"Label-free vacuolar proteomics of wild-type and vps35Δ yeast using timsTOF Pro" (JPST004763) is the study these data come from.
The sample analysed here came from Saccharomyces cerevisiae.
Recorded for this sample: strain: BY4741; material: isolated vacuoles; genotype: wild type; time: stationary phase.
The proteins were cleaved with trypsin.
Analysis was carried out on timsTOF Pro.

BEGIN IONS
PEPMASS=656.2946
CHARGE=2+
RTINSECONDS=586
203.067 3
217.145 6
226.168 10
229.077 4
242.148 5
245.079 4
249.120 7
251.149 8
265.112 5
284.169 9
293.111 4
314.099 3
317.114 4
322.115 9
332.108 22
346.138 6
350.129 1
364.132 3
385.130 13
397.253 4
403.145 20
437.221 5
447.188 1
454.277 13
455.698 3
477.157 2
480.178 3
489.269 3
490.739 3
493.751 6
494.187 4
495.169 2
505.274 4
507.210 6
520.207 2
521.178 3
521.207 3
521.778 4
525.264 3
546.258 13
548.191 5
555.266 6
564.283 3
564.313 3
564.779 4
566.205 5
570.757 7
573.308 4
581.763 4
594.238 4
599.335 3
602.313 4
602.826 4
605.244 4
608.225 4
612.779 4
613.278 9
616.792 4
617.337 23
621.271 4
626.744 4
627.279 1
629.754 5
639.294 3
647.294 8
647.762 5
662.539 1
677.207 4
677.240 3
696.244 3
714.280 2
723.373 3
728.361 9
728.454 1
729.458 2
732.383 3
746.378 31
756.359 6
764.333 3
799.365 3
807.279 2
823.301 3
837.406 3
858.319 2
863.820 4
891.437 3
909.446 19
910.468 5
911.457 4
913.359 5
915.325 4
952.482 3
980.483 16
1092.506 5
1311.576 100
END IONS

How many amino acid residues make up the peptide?
The peptide has 11 residues.

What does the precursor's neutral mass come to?
It is 1310.575 Da, since (m/z − 1.00728) × 2 gives that value.

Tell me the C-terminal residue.
Lysine [K].

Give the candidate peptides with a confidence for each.
SDEAYEYGIHK
Probability correct: 0.99

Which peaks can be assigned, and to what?
b_2 203.067; y_2 284.169; b_3-H2O 314.099; b_3 332.108; b_4-H2O 385.130; y_3 397.253; b_4 403.145; y_4 454.277; y_8++ 490.739; y_9-H2O++ 546.258; b_5-H2O 548.191; y_9++ 555.266; b_5 566.205; y_10++ 612.779; y_5 617.337; parent-H2O++ 647.294; b_6-H2O 677.240; y_6-H2O 728.361; y_6 746.378; b_7 858.319; y_7-H2O 891.437; y_7 909.446; b_8 915.325; y_8 980.483; y_9-NH3 1092.506; parent 1311.576

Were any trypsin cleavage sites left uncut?
No.

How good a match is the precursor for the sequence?
The calculated m/z is 656.2962, so the error is -2.5 ppm.

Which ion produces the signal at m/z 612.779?
Ion: y_10++. m/z: 612.779. Corresponds to the last 10 residues (DEAYEYGIHK), charge 2+.